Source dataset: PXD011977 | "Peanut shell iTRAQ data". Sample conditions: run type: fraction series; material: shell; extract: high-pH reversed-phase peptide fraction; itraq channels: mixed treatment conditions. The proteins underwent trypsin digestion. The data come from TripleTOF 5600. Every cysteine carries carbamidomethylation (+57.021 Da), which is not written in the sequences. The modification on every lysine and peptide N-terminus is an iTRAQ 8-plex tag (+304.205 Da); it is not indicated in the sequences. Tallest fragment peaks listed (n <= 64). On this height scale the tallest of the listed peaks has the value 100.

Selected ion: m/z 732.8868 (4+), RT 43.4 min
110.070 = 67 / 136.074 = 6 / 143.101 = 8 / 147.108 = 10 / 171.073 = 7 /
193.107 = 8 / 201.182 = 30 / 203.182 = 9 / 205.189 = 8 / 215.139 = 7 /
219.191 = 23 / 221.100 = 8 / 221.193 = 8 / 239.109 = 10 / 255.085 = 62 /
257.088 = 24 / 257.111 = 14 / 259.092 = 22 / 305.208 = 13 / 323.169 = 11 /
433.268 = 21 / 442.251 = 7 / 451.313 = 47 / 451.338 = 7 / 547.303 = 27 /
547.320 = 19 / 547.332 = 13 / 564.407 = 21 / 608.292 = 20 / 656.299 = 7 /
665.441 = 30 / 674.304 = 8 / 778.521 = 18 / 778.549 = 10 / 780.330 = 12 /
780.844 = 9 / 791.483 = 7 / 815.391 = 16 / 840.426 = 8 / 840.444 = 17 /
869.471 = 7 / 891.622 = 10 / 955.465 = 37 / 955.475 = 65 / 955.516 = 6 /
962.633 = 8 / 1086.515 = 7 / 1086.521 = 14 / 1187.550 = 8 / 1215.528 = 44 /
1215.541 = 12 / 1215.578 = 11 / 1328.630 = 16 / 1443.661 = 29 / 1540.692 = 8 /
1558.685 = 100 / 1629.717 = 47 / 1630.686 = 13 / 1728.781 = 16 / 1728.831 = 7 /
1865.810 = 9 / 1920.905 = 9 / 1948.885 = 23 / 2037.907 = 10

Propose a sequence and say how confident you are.
- RYTDDMELDDAVHTAILTLK [0.99]

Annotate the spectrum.
451.313  y1
564.407  y2
665.441  y3
778.521  y4
891.622  y5
962.633  y6
840.444  b4
955.475  b5
1086.521  b6
1215.578  b7
608.292  b7^2
1328.630  b8
1443.661  b9
1558.685  b10
1629.717  b11
1728.781  b12
1865.810  b13
656.299  b14^3
2037.907  b15
1540.692  b10-H2O
1948.885  b14-H2O
1187.550  a7
215.139  int LT
110.070  Imm-H
136.074  Imm-Y
305.208  cleaved tag

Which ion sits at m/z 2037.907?
The ion observed at m/z 2037.907 is b15. It represents the first 15 residues (RYTDDMELDDAVHTA), charge 1+.